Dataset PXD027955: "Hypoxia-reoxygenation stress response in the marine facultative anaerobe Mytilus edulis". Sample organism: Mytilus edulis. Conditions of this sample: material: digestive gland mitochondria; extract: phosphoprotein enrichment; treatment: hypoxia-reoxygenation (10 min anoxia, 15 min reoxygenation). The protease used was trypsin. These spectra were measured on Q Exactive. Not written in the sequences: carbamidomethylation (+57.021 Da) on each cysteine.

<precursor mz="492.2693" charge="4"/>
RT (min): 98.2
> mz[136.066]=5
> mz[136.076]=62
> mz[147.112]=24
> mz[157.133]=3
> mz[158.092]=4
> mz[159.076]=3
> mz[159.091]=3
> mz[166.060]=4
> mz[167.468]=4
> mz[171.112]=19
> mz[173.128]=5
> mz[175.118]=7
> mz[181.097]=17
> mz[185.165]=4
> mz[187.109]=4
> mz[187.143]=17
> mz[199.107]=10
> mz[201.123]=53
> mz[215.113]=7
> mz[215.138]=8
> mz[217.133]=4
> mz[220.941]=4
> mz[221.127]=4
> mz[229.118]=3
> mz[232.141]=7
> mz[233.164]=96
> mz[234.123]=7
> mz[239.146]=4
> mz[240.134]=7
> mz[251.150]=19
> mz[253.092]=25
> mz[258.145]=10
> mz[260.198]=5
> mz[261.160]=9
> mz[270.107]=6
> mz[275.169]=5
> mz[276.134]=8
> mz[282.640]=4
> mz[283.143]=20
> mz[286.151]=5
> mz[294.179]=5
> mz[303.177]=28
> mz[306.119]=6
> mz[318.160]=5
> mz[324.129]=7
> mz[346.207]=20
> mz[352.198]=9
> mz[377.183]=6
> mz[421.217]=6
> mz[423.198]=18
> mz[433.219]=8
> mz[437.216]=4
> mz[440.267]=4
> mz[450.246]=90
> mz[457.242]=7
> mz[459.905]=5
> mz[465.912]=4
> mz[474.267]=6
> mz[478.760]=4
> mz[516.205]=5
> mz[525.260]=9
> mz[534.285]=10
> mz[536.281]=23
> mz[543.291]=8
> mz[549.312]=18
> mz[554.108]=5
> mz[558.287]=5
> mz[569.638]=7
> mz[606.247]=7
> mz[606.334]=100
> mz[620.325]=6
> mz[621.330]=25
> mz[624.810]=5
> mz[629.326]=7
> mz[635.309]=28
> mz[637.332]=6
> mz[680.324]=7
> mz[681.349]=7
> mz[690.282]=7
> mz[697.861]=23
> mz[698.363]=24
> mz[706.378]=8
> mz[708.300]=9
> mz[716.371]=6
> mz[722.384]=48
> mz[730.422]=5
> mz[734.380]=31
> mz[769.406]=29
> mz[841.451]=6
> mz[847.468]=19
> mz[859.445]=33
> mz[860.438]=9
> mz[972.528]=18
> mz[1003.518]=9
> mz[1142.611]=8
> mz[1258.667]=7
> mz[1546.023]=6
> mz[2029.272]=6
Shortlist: {"LFPTIHDAVLHTFQAQK": "99%"}
Mods: none
Molecular formula: C92H140N24O24
Matched intensity: 33%
Backbone bonds with an ion: 12 of 16
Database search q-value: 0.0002
Protein match: STAS domain-containing protein (MEDL_20594, A0A8S3RGW0)
Residues: 781-797
Species: Mytilus edulis
Measured neutral mass: 1965.048 Da
Residues whose order the peaks leave open: L1-F2, P3-I5, A8-V9
Identified fragments:
| m/z | ion |
|---|---|
| 147.112 | y1 |
| 233.164 | a2 |
| 258.145 | y2-NH3 |
| 261.160 | b2 |
| 275.169 | y2 |
| 324.129 | int. HDA |
| 346.207 | y3 |
| 352.198 | int. TIH |
| 377.183 | int. TFQ |
| 421.217 | y7-H2O++ |
| 423.198 | int. HDAV |
| 437.216 | int. IHDA |
| 457.242 | y4-NH3 |
| 474.267 | y4 |
| 620.325 | y11-H2O++ |
| 621.330 | y5 |
| 629.326 | y11++ |
| 635.309 | int. PTIHDA |
| 697.861 | y12++ |
| 698.363 | y12++ isotope |
| 722.384 | y6 |
| 859.445 | y7 |
| 972.528 | y8 |
| 1142.611 | y10 |